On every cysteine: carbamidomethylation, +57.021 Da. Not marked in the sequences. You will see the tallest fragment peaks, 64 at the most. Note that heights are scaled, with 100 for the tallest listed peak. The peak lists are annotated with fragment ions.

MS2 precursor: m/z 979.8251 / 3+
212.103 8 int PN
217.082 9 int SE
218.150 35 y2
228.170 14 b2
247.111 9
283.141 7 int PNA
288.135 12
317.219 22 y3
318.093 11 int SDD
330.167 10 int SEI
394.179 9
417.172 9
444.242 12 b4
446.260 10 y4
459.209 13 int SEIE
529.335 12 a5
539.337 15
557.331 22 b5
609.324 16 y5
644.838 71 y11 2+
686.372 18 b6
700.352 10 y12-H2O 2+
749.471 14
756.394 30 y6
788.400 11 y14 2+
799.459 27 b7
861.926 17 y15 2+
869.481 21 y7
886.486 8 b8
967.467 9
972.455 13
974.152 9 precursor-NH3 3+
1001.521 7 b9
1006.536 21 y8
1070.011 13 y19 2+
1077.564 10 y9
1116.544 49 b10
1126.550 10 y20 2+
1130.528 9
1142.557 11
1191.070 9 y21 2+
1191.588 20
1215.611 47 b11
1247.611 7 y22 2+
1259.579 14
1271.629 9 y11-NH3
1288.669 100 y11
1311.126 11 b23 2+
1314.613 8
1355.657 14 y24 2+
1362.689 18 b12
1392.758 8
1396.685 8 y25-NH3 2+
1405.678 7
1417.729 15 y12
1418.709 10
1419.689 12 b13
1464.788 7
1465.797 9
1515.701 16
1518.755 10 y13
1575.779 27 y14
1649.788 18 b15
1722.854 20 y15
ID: KVSEIELSDDVFGTEPNAHLFYEVAK
Probability correct: 0.99
PTMs: none
Calculated mass: 2936.4444 Da
Explained intensity: 80%
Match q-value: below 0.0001
Source protein: Large ribosomal subunit protein uL4 (rplD, Q1D774)
Taxon: Myxococcus xanthus
Neutral mass: 2936.453 Da
Order taken from the database: K1-V2, S3-E4, P16-N17, A25-K26

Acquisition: Organism: Myxococcus xanthus DK 1622. The sample: strain: DK1622 derivative. Proteins were digested with trypsin. Spectrometer: Q Exactive.